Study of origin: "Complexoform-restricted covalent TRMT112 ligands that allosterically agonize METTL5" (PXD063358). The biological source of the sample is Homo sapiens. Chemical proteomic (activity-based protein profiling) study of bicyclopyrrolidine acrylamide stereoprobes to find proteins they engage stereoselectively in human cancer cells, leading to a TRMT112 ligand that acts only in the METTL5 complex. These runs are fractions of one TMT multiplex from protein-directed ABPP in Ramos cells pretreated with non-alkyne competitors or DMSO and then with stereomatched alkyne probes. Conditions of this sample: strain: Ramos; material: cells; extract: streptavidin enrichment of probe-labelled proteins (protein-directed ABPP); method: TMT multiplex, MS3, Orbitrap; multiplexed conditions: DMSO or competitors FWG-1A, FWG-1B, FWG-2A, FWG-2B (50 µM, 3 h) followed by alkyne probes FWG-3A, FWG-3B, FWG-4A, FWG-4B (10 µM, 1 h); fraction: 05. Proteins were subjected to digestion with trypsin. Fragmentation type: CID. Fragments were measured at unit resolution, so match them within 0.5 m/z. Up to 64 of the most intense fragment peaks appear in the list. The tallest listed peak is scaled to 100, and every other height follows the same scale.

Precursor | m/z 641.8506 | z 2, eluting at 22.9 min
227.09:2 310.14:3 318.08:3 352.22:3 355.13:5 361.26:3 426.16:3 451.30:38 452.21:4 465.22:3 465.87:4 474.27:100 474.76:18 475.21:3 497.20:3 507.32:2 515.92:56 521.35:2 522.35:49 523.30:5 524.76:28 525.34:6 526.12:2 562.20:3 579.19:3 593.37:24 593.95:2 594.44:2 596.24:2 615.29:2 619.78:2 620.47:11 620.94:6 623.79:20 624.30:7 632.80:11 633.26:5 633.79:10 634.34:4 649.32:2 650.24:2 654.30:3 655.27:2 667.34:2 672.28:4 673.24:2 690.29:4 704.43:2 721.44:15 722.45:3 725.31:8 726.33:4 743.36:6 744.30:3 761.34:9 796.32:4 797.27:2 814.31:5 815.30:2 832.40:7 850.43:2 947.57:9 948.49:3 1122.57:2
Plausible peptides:
1. FSTPEQAAK[TMTpro] (0.99)
PTMs: a TMTpro tag on K9; Monoisotopic mass: 1281.6890 Da; Explained intensity: 70%; Bonds covered: 7 of 8; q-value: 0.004; Protein's organism: Homo sapiens; Observed mass: 1281.687 Da
Annotated peaks:
474.27	y6++
515.92	y7-H2O++
522.35	y2+
451.30	y1+
524.76	y7++
593.37	y3+
721.44	y4+
632.80	parent-H2O++
947.57	y6+
761.34	b7+
832.40	b8+
743.36	b7-H2O+
814.31	b8-H2O+
523.30	y2+ isotope
452.21	y1+ isotope
690.29	b6+
672.28	b6-H2O+
562.20	b5+
722.45	y4+ isotope
361.26	y4++
318.08	b3-H2O+
948.49	y6+ isotope
704.43	y4-NH3+
850.43	y5+